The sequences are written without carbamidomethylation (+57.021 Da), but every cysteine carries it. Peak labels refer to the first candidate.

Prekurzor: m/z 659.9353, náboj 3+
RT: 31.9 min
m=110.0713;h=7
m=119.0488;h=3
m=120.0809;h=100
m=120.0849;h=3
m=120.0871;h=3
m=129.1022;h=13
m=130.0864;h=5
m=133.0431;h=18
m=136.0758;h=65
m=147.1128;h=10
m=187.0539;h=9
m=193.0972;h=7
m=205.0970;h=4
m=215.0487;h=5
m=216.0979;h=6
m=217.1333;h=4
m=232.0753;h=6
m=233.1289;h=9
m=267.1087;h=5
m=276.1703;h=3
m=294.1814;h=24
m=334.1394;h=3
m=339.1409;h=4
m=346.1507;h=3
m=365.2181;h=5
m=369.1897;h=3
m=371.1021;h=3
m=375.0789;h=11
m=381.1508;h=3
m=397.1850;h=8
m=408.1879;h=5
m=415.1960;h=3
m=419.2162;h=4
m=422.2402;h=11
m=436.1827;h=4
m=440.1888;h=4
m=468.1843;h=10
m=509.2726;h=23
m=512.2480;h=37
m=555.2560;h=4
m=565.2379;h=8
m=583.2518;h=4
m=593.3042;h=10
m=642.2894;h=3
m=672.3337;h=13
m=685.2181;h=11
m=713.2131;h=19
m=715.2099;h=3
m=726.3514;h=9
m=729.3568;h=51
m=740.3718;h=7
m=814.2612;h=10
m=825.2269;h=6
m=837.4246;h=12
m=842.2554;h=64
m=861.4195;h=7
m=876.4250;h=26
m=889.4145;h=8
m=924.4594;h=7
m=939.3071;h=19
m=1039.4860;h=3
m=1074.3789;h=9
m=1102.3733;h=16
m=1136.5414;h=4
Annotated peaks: y1+ +K at 147.1128; y2+ +F at 294.1814; y3+ +A at 365.2181; y4+ +G at 422.2402; y5+ +S at 509.2726; y6+ +Y at 672.3337; y7+ +G at 729.3568; y8+ +F at 876.4250; y9+ +Y at 1039.4860; y10+ +P at 1136.5414; b2+ +CA at 232.0753; b6+ at 713.2131; b7+ +E at 842.2554; b8+ +P at 939.3071; b9+ +Y at 1102.3733; y1-H2O+ at 129.1022; y1-NH3+ at 130.0864; y2-H2O+ at 276.1703; b7-NH3+ at 825.2269; a1+ at 133.0431; a6+ at 685.2181; a7+ at 814.2612; a9+ at 1074.3789; int FG at 205.0970; int SGA at 216.0979; int HE at 267.1087; imm. H at 110.0713; imm. F at 120.0809; imm. Y at 136.0758
Candidates:
#1 CACSN[-17.0265]HEPYFGYSGAFK: 70%
#2 none of these: 30%
Measured neutral mass: 1976.784 Da

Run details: The specimen is from Homo sapiens. Vesicles precipitated from 24 h conditioned medium (vesicle-depleted serum) with ExoQuick-TC, desalted, RIPA lysis, acetone precipitation, reduction/alkylation, trypsin digestion; C18 UHPLC, Q Exactive Plus, positive mode, data-dependent top 10 HCD, label-free MaxQuant quantification. Conditions of this sample: strain: TC-71; material: extracellular vesicles from cell culture medium; health: Ewing sarcoma; medium: IMDM with 10% vesicle-depleted fetal bovine serum; time: 24 h conditioning; extract: RIPA lysate, tryptic digest. Proteins were cut into peptides with trypsin.